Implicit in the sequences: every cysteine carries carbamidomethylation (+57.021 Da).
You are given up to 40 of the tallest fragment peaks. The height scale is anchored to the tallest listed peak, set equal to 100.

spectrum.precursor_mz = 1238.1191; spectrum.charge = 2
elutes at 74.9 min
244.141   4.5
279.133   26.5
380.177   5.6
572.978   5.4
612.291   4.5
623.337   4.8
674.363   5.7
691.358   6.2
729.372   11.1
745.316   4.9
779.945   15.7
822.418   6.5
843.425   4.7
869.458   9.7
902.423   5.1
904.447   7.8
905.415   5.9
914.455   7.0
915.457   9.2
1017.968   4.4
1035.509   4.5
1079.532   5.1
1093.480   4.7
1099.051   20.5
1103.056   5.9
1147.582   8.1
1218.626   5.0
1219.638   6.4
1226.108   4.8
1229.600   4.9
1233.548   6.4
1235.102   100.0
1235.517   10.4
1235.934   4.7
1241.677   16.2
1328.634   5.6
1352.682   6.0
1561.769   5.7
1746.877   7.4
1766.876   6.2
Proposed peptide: GELSATAVNAPM(ox)VAPEVLSELTPY
How sure: 90%
Modifications: oxidation on M12 | Theoretical neutral mass: 2474.2251 Da | Error: -0.6 ppm | Backbone bonds with an ion: 9 of 23 | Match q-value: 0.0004 | Protein match: D-3-phosphoglycerate dehydrogenase 2, chloroplastic (PGDH2, O04130) | Location: 386-409 | Peptide ends: one end was not made by the enzyme | Order not shown by the fragments: G1-V8, P11-V13, P15-V17, S19-L21, P23-Y24
Explained peaks: 279.133 y2, 380.177 y3, 822.418 y7, 1147.582 y10, 1218.626 y11, 1561.769 y14, 1746.877 y16, 729.372 b8, 843.425 b9, 914.455 b10, 1328.634 b14, 1766.876 b18, 612.291 b7-H2O, 1229.600 precursor-NH3^2, 1219.638 y11 M+1

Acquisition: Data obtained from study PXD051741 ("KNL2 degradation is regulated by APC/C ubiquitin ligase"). Organism of origin: Arabidopsis thaliana. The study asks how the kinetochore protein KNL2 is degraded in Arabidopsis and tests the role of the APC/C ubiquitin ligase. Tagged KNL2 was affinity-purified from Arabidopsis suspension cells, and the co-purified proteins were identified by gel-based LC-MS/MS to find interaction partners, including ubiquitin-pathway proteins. Experimental condition: extract: IgG bead affinity purification, in-gel tryptic digest. The sample was digested using trypsin. The peptides were measured on maXis.